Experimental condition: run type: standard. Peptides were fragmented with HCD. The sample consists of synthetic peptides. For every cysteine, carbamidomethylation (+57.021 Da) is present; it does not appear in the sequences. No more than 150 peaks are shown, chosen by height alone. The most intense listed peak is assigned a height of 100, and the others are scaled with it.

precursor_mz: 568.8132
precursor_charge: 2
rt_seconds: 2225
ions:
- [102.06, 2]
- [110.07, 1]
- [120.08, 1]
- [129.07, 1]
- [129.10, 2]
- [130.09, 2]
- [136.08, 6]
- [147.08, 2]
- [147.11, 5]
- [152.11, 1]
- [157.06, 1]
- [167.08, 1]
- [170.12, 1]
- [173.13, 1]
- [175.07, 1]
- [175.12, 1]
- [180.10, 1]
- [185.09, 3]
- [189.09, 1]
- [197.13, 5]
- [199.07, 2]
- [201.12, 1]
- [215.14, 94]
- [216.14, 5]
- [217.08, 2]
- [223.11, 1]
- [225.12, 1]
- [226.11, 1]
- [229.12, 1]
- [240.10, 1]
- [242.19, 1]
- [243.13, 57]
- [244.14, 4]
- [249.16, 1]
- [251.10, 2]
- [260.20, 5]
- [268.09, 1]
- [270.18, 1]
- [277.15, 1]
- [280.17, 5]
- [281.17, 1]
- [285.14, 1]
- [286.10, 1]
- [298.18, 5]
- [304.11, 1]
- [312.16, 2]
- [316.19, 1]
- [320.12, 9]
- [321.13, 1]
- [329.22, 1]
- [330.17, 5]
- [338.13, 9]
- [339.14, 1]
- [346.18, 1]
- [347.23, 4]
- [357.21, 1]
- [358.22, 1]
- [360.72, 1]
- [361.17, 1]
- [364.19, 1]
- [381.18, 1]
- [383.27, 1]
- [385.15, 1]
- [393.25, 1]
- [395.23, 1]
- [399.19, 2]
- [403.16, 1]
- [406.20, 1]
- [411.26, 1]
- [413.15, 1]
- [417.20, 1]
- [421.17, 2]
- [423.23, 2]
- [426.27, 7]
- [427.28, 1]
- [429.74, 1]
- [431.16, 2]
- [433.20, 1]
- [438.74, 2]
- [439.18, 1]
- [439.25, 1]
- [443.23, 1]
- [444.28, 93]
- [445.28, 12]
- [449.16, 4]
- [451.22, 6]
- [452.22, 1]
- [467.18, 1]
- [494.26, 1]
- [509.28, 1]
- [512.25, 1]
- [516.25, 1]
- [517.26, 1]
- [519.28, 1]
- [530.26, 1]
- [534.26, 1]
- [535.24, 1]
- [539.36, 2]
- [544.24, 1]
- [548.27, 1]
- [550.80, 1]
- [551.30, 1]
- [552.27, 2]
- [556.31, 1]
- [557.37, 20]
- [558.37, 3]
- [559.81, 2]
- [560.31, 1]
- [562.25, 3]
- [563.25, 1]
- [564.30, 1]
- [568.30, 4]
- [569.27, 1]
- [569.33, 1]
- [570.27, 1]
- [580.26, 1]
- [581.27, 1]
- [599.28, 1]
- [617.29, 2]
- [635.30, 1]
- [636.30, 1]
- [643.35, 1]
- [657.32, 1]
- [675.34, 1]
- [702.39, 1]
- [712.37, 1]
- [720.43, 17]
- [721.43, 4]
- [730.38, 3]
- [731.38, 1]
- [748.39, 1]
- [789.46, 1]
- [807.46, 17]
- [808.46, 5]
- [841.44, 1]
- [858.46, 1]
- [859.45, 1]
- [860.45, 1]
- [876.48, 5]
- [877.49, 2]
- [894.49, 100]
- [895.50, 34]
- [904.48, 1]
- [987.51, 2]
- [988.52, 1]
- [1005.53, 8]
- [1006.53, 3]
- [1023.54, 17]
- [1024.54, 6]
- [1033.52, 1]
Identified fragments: 102.06 -> imm(E); 129.10 -> y1-H2O+; 130.09 -> y1-NH3+; 136.08 -> imm(Y); 147.08 -> internal SS-CO; 147.11 -> y1+; 157.06 -> internal SS-H2O; 167.08 -> internal PS-H2O; 173.13 -> internal SI-CO; 175.07 -> internal SS; 185.09 -> internal PS; 189.09 -> internal ES-CO; 199.07 -> internal ES-H2O; 201.12 -> internal SI; 215.14 -> a2+; 216.14 -> a2+ isotope; 217.08 -> internal ES; 223.11 -> internal SY-CO; 225.12 -> b2-H2O+; 242.19 -> y2-H2O+; 243.13 -> b2+; 244.14 -> b2+ isotope; 249.16 -> internal YL-CO; 251.10 -> internal SY; 260.20 -> y2+; 270.18 -> y5-H2O++; 277.15 -> internal YL; 280.17 -> internal LPS-H2O; 281.17 -> internal LPS-H2O isotope; 286.10 -> internal ESS-H2O; 298.18 -> internal LPS; 304.11 -> internal ESS; 312.16 -> b3-H2O+; 320.12 -> internal SSY-H2O; 321.13 -> internal SSY-H2O isotope; 329.22 -> y3-H2O+; 330.17 -> b3+; 338.13 -> internal SSY; 339.14 -> internal SSY isotope; 346.18 -> internal SYL-H2O; 347.23 -> y3+; 360.72 -> y6++; 364.19 -> internal SYL; 395.23 -> y7-H2O++; 399.19 -> b4-H2O+; 411.26 -> internal LPSI; 417.20 -> b4+; 426.27 -> y4-H2O+; 427.28 -> y4-H2O+ isotope; 438.74 -> y8-H2O++; 439.25 -> y8-H2O++ isotope; 444.28 -> y4+; 445.28 -> y4+ isotope; 451.22 -> internal SSYL; 452.22 -> internal SSYL isotope; 467.18 -> internal ESSY; 539.36 -> y5-H2O+; 552.27 -> a5+; 557.37 -> y5+; 558.37 -> y5+ isotope; 559.81 -> p-H2O++; 560.31 -> p-H2O++ isotope; 562.25 -> b5-H2O+; 563.25 -> b5-H2O+ isotope; 580.26 -> b5+; 581.27 -> b5+ isotope; 675.34 -> b6-H2O+; 720.43 -> y6+; 721.43 -> y6+ isotope; 789.46 -> y7-H2O+; 807.46 -> y7+; 808.46 -> y7+ isotope; 876.48 -> y8-H2O+; 877.49 -> y8-H2O+ isotope; 894.49 -> y8+; 895.50 -> y8+ isotope; 1005.53 -> y9-H2O+; 1006.53 -> y9-H2O+ isotope; 1023.54 -> y9+; 1024.54 -> y9+ isotope
Leading candidate: LESSYLPSIK (0.99)
PTMs: none; Formula: C52H85N11O17; Theoretical neutral mass: 1135.6125 Da